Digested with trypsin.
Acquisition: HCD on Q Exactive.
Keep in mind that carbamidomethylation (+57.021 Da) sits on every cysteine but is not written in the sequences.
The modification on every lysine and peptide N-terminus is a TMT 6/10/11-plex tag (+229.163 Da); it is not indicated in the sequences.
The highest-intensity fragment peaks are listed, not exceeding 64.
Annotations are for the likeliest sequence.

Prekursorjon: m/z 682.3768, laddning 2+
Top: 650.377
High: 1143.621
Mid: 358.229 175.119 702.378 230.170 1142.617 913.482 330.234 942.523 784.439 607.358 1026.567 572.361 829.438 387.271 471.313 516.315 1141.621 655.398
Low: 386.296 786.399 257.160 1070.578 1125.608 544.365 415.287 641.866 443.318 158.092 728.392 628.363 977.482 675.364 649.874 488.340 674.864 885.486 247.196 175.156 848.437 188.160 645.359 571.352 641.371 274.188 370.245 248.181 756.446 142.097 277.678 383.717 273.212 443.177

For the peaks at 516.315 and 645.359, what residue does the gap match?
The two peaks differ by 129.044; this matches glutamate (E), residue mass 129.043.

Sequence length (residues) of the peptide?
It contains 9 residues.

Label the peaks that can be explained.
158.092 y1-17
175.119 y1
230.170 intact tag
257.160 y2-17
274.188 y2
330.234 a1
358.229 b1
370.245 y3-17
387.271 y3
443.318 a2
471.313 b2
516.315 y4
544.365 a3
572.361 b3
645.359 y5
650.377 precursor-64^2
655.398 b4-64
728.392 y6-64
784.439 b5-64
829.438 y7-64
848.437 b5
913.482 b6-64
942.523 y8-64
977.482 b6
1026.567 b7-64

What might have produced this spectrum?
* QITM[+15.9949]EELVR (confidence 99%)